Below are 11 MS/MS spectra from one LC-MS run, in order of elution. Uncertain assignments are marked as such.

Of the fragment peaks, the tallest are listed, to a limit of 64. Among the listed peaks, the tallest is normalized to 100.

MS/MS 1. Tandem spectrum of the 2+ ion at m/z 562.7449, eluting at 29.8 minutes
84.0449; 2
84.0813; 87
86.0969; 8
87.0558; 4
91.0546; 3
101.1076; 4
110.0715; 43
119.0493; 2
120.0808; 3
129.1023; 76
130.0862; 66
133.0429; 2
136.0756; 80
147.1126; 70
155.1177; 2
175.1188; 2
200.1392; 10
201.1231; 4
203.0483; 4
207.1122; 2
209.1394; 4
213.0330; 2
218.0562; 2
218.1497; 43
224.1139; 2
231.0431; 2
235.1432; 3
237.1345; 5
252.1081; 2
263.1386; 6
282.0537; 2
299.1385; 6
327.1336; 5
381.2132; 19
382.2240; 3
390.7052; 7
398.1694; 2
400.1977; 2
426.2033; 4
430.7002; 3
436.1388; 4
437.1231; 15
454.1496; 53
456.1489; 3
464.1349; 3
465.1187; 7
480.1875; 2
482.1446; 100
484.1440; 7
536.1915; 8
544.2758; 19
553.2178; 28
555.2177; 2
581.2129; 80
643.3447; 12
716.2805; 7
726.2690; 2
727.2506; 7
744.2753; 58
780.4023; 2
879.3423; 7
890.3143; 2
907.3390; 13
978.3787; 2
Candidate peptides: {"C[Pyro-carbamidomethyl]SNHVYYAK": "favoured"}
Labelled peaks: {"immonium K-NH3": 84.08, "immonium N": 87.06, "immonium K": 101.11, "immonium H": 110.07, "y1-H2O": 129.10, "y1-NH3": 130.09, "immonium Y": 136.08, "y1": 147.11, "y2-H2O": 200.14, "y2-NH3": 201.12, "a2": 203.05, "HV-CO internal": 209.14, "b2-H2O": 213.03, "y2": 218.15, "NH-CO internal": 224.11, "b2": 231.04, "VY-CO internal": 235.14, "HV internal": 237.13, "NH internal": 252.11, "VY internal": 263.14, "YY-CO internal": 299.14, "YY internal": 327.13, "y3": 381.21, "y6++": 390.71, "YYA internal": 398.17, "HVY internal": 400.20, "VYY internal": 426.20, "a4": 454.15, "b4-H2O": 464.13, "b4-NH3": 465.12, "b4": 482.14, "y4": 544.28, "a5": 553.22, "b5": 581.21, "y5": 643.34, "a6": 716.28, "b6-H2O": 726.27, "b6-NH3": 727.25, "b6": 744.28, "y6": 780.40, "a7": 879.34, "b7-NH3": 890.31, "b7": 907.34, "b8": 978.38}

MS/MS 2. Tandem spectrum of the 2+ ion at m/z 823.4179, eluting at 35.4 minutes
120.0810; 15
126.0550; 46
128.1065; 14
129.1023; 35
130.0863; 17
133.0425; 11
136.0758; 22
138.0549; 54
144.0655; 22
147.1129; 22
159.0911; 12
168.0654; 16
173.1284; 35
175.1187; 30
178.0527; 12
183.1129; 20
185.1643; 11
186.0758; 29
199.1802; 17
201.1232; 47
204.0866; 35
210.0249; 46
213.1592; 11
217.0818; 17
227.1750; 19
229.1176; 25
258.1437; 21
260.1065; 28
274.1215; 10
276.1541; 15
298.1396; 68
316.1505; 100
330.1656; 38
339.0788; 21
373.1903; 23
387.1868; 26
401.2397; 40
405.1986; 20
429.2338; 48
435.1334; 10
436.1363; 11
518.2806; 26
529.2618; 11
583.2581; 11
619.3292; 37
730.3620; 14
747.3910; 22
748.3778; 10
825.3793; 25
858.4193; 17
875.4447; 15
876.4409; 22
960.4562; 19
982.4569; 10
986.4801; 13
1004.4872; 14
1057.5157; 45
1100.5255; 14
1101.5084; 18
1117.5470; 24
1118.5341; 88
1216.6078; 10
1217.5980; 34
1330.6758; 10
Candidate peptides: {"VTDLVNQ[Deamidated]QQTLEEK": "favoured", "VTDLVN[Deamidated]QQQTLEEK": "outside chance"}
The doubt is over which residue is modified.
Labelled peaks for the first candidate: {"y1-H2O": 129.10, "y1-NH3": 130.09, "y1": 147.11, "a2": 173.13, "b2-H2O": 183.11, "LV-CO internal": 185.16, "b2": 201.12, "LV internal": 213.16, "TD internal": 217.08, "DL internal": 229.12, "y2-H2O": 258.14, "y2": 276.15, "b3-H2O": 298.14, "b3": 316.15, "TDL internal": 330.17, "y3-H2O": 387.19, "a4": 401.24, "y3": 405.20, "b4": 429.23, "y4": 518.28, "y5": 619.33, "y6-NH3": 730.36, "y6": 747.39, "y7-NH3": 858.42, "y7": 875.44, "y8-H2O": 986.48, "y8": 1004.49, "y9-H2O": 1100.53, "y9-NH3": 1101.51, "y9": 1118.53, "y10": 1217.60, "y11": 1330.68}

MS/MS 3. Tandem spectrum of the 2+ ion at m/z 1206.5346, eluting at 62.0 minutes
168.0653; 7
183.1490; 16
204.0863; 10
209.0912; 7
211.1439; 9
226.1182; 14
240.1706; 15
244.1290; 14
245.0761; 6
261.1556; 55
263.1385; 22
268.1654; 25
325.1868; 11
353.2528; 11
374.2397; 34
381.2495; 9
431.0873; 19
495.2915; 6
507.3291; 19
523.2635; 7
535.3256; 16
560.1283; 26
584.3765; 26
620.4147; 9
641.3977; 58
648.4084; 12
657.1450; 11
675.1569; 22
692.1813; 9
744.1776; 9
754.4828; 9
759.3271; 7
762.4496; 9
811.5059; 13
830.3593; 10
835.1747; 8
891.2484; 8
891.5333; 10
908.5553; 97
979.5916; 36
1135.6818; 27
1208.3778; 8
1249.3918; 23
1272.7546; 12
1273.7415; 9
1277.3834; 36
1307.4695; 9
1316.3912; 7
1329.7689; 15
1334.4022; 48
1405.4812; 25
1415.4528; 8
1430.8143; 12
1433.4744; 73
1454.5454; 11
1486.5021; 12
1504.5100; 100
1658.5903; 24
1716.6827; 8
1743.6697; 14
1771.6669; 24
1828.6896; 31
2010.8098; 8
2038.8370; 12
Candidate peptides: {"C[Pyro-carbamidomethyl]GDDEDC[Carbamidomethyl]FTGHGVAPGIGPIINK": "favoured"}
Labelled peaks: {"PI-CO internal": 183.15, "PI internal": 211.14, "APG internal": 226.12, "y2-NH3": 244.13, "DE internal": 245.08, "y2": 261.16, "VAP internal": 268.17, "GVAP internal": 325.19, "y3": 374.24, "IGPI internal": 381.25, "b4": 431.09, "PGIGPI internal": 535.33, "b5": 560.13, "y5": 584.38, "y6": 641.40, "b6-H2O": 657.15, "b6": 675.16, "y7": 754.48, "y8": 811.51, "y9-NH3": 891.53, "y9": 908.56, "y10": 979.59, "y12": 1135.68, "a11": 1249.39, "b11": 1277.38, "b12-H2O": 1316.39, "y14": 1329.77, "b12": 1334.40, "a13": 1405.48, "b13-H2O": 1415.45, "y15": 1430.81, "b13": 1433.47, "b14-H2O": 1486.50, "b14": 1504.51, "b16": 1658.59, "a17": 1743.67, "b17": 1771.67, "b18": 1828.69, "b20": 2038.84}

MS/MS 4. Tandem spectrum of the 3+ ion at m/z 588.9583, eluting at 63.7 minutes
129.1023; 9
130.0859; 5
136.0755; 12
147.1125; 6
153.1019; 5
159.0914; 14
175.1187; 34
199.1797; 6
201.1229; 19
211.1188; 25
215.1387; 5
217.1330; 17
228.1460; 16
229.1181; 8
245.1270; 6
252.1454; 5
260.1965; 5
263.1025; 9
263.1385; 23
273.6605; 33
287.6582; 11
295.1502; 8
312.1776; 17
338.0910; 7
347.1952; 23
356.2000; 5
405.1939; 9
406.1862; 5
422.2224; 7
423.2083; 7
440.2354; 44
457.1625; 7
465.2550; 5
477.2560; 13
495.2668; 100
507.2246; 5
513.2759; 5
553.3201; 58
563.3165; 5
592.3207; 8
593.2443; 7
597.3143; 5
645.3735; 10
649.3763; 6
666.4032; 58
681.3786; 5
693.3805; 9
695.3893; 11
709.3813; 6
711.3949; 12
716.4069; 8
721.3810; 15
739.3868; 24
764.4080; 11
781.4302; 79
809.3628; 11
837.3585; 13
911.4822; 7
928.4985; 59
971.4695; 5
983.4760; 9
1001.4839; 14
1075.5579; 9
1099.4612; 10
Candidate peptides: {"ARPST[Phospho]PFFDLLQHR": "uncertain", "ARPS[Phospho]TPFFDLLQHR": "uncertain"}
The doubt is over which residue is modified.
Labelled peaks for the first candidate: {"y1": 175.12, "DL-CO internal": 201.12, "b2-NH3": 211.12, "PF-CO internal": 217.13, "b2": 228.15, "DL internal": 229.12, "PF internal": 245.13, "FD internal": 263.10, "y2-NH3": 295.15, "y2": 312.18, "y3-H2O": 422.22, "y3-NH3": 423.21, "y3": 440.24, "b5-H3PO4": 495.27, "PFFD internal": 507.22, "y4": 553.32, "b6-H3PO4": 592.32, "b5": 593.24, "y5-NH3": 649.38, "y5": 666.40, "b7-H3PO4": 739.39, "y6-NH3": 764.41, "y6": 781.43, "b7": 837.36, "y7": 928.50, "b9-H3PO4": 1001.48, "y8": 1075.56, "b9": 1099.46}

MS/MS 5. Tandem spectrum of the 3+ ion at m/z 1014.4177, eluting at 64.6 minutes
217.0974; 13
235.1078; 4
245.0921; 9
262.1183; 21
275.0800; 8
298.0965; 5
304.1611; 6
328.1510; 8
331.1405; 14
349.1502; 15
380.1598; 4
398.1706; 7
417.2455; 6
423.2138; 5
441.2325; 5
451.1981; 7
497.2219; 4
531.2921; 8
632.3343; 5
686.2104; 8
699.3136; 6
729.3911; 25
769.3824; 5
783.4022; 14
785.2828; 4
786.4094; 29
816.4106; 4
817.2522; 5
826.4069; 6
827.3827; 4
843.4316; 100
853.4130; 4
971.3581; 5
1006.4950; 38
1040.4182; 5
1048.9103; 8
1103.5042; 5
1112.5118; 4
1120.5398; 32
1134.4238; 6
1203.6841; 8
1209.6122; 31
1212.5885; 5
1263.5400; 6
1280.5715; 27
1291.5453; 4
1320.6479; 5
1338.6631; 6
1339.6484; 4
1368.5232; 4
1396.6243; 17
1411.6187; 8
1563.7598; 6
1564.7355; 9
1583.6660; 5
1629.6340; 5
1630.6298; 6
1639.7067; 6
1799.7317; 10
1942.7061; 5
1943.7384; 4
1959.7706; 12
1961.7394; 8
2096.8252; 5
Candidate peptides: {"FNSFYWVHC[Carbamidomethyl]C[Carbamidomethyl]GGNMC[Carbamidomethyl]NYGGPTNLER as its M+1 isotope": "secure"}
Order taken from the database: F1-N2, F4-V7, G11-N13, E24-R25
Labelled peaks: {"SF-H2O internal": 217.10, "SF internal": 235.11, "b2-NH3": 245.09, "b2": 262.12, "C[Carbamidomethyl]N internal": 275.08, "HC[Carbamidomethyl] internal": 298.10, "y2": 304.16, "b3-H2O": 331.14, "b3": 349.15, "SFY-H2O internal": 380.16, "SFY internal": 398.17, "y3": 417.25, "WVH internal": 423.21, "FYW internal": 497.22, "y4": 531.29, "y5": 632.33, "y6": 729.39, "y7-NH3": 769.38, "y7": 786.41, "y8-NH3": 826.41, "y8": 843.43, "y9": 1006.50, "y18++": 1048.91, "y10-NH3": 1103.50, "y10": 1120.54, "y11-NH3": 1263.54, "y11": 1280.57, "y12": 1411.62, "b13": 1629.63, "b13 isotope": 1630.63, "y15": 1639.71, "y16": 1799.73, "y17": 1959.77, "y18": 2096.83}

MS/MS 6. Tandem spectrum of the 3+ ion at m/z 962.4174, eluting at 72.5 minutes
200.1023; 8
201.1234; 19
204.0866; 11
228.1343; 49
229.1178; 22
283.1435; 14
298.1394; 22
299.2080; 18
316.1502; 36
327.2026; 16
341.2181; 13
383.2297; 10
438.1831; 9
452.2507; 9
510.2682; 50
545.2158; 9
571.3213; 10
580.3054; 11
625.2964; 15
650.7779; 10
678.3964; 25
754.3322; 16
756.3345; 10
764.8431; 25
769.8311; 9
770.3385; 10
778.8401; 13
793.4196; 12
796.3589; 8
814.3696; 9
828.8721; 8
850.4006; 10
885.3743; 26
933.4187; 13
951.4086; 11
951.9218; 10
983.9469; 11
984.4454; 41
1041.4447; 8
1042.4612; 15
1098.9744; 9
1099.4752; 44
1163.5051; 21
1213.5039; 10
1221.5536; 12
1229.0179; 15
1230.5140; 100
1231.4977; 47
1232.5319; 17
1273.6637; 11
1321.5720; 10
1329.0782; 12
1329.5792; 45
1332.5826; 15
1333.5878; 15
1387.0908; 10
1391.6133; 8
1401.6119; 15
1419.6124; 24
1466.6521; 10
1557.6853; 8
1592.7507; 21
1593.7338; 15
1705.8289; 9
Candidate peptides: {"IDSLMEN[Deamidated]DREQSHVMDVMEDSFTR": "secure"}
Order taken from the database: I1-D2, R9-Q11, S21-R24
Labelled peaks: {"a2": 201.12, "b2": 229.12, "b3-H2O": 298.14, "b3": 316.15, "y4": 510.27, "y5": 625.30, "y6": 754.33, "b13-H2O++": 769.83, "b13-H2O++ isotope": 770.34, "b13++": 778.84, "y7": 885.37, "b16++": 951.41, "y16++": 983.95, "y8": 984.45, "y17++": 1041.44, "y18++": 1098.97, "y9": 1099.48, "y19++": 1163.51, "y10-NH3": 1213.50, "y20++": 1229.02, "y10": 1230.51, "y22++": 1329.08, "y11": 1329.58, "b11": 1332.58, "b11 isotope": 1333.59, "a12": 1391.61, "b12-H2O": 1401.61, "b12": 1419.61, "y12": 1466.65}

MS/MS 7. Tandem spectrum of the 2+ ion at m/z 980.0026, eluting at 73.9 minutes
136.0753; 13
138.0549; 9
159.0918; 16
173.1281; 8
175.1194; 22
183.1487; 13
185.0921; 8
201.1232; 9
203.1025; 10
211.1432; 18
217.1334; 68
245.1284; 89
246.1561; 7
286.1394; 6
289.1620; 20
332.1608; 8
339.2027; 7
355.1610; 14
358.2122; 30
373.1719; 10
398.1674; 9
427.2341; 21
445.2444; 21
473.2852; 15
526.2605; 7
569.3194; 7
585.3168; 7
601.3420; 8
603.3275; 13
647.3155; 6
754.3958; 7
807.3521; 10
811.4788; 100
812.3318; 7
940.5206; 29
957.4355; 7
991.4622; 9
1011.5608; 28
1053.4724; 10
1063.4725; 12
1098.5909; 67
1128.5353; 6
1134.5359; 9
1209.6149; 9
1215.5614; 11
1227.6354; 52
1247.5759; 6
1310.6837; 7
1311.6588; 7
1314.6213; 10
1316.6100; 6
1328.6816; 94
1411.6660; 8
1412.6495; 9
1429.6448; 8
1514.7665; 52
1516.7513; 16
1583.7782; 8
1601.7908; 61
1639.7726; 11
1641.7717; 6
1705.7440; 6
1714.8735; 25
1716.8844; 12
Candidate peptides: {"PFLSWTESAEPLQGAVAR": "secure"}
Order taken from the database: P1-F2, P11-L12, G14-V16
Labelled peaks: {"immonium W": 159.09, "LS-CO internal": 173.13, "y1": 175.12, "PL-CO internal": 183.15, "LS internal": 201.12, "PL internal": 211.14, "a2": 217.13, "b2": 245.13, "y2": 246.16, "PLQ internal": 339.20, "b3": 358.21, "b4-H2O": 427.23, "b4": 445.24, "y5": 473.29, "y6": 601.34, "y8": 811.48, "y9": 940.52, "y10": 1011.56, "y11": 1098.59, "y12-H2O": 1209.61, "y12": 1227.64, "y13-NH3": 1311.66, "y13": 1328.68, "y14": 1514.77, "y15-H2O": 1583.78, "y15": 1601.79, "y16": 1714.87}

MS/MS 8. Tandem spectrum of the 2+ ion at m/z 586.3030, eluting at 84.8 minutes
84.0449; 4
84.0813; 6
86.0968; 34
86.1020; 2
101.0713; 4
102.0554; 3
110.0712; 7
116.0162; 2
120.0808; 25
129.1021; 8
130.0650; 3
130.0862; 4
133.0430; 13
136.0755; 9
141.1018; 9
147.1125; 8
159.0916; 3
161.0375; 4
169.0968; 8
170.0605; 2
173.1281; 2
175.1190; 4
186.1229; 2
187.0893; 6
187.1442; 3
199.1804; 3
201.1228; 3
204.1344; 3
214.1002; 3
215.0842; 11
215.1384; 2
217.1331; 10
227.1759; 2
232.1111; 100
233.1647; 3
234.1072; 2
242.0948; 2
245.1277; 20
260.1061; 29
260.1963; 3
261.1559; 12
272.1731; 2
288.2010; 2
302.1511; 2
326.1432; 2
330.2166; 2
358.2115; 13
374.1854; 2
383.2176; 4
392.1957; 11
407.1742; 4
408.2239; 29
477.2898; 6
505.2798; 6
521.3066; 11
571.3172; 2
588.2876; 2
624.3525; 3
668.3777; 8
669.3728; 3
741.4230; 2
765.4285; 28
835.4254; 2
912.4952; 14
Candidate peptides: {"C[Carbamidomethyl]VFPFIFGGK": "secure"}
Peptide ends: one end was not made by the enzyme
Order taken from the database: C1-V2
Labelled peaks: {"immonium K-NH3": 84.08, "immonium L/I": 86.10, "immonium F": 120.08, "y1-H2O": 129.10, "y1-NH3": 130.09, "a1": 133.04, "y1": 147.11, "y2-H2O": 186.12, "y2": 204.13, "FP-CO internal": 217.13, "a2": 232.11, "b2-H2O": 242.09, "FP internal": 245.13, "b2": 260.11, "y3": 261.16, "PFI internal": 358.21, "y7++": 383.22, "FPF internal": 392.20, "b3": 407.17, "y4": 408.22, "FPFI internal": 505.28, "y5": 521.31, "y6": 668.38, "y7": 765.43, "y8": 912.50}

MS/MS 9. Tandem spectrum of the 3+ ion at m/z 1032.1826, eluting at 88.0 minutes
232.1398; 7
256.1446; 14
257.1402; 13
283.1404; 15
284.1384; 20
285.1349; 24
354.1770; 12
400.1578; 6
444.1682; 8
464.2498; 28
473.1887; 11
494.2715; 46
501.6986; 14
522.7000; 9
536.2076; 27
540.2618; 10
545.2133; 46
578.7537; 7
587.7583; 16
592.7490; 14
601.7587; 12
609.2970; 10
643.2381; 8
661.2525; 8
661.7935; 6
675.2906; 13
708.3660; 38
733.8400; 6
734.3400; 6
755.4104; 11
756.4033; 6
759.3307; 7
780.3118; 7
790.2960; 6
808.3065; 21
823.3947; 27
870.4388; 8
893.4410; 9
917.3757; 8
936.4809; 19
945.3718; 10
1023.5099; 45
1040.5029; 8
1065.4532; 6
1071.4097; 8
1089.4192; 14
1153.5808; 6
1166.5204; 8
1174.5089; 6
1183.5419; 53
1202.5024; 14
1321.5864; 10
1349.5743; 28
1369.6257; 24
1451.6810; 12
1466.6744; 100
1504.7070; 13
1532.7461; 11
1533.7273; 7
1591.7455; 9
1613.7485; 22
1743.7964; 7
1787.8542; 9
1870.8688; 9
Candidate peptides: {"VVFPGQAPVDLDIYQSSYMIDYKPYGK as its M+1 isotope": "uncertain"}
Labelled peaks: {"y4": 464.25, "y6": 755.41, "y7": 870.44, "y12": 1451.68}

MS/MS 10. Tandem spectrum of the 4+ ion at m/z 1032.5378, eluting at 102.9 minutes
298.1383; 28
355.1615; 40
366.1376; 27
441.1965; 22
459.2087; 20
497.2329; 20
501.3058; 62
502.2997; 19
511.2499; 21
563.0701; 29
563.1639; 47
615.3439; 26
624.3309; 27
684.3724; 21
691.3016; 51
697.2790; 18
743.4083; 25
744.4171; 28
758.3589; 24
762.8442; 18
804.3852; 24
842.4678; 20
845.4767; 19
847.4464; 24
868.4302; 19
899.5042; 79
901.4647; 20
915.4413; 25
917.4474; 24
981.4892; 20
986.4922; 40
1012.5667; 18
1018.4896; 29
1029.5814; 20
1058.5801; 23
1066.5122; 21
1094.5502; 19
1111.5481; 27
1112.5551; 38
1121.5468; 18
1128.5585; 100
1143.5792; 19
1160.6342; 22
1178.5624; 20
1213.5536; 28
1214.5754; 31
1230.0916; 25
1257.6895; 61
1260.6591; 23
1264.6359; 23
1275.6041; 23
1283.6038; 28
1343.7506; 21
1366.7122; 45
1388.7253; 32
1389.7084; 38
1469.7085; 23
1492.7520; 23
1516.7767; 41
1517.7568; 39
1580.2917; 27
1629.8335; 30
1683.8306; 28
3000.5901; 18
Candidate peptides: {"EYKLPDGNIVPIGDQLYQAPEALFSPEQLGVQNPGLSK as its M+2 isotope": "uncertain"}
Labelled peaks: {"y5": 501.31, "y6": 615.34, "y7": 743.41, "y7 isotope": 744.42, "y8": 842.47, "y9": 899.50, "b8": 917.45, "y10": 1012.57, "b10-NH3": 1112.56, "y13": 1366.71}

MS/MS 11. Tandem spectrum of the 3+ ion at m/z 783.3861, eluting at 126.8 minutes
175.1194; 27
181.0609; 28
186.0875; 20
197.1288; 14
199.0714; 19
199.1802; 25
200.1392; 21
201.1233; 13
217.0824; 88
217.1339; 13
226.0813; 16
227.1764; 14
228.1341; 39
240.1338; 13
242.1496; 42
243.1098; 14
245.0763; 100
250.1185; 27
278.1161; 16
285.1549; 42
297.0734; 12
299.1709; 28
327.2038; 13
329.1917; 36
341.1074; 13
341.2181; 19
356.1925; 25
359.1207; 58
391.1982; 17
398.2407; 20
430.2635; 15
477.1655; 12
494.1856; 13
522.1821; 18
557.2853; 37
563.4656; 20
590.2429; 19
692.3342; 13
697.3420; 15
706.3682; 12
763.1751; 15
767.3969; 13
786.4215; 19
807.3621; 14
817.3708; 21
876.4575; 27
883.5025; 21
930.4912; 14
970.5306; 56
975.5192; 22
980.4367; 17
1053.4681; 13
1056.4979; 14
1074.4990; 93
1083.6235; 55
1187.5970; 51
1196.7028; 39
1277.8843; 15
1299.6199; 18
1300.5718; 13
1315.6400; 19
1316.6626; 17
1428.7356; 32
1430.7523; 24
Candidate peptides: {"DENYINAVLQLGSIMEHC[Carbamidomethyl]IK as its M+1 isotope": "probable"}
Order taken from the database: D1-E2, I5-V8, G12-I14, M15-E16, H17-K20
Labelled peaks: {"a2": 217.08, "b2": 245.08, "NAV internal": 285.15, "INA internal": 299.17, "b3-H2O": 341.11, "VLQ internal": 341.22, "b3": 359.12, "NYI internal": 391.20, "INAV internal": 398.24, "a4": 494.19, "b4": 522.18, "y4": 557.29, "y12-NH3++": 706.37, "y6": 817.37, "y9-H2O": 1056.50, "y9": 1074.50, "y10": 1187.60, "y11": 1315.64, "y12": 1428.74}

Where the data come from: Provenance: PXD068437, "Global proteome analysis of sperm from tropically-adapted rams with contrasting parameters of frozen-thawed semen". Species: Ovis aries. Label-free shotgun proteomics of sperm from tropically adapted hair rams classified as high or low semen freezability based on the loss of post-thaw motility. Each ram contributed two pooled sperm samples, from odd- and even-numbered collection days, each run in technical duplicate. The aim was to find proteins linked to sperm cryotolerance. Washed sperm lysed in urea buffer, acetone-precipitated, reduced with DTT, alkylated with iodoacetamide, trypsin digested, C18 desalted; nano-UHPLC C18 with 170 min gradient, Q Exactive Plus, positive-mode DDA top-20 HCD, technical duplicates. Experimental condition: strain: hair sheep. The protease used was trypsin. Tandem mass spectra were obtained on Q Exactive Plus.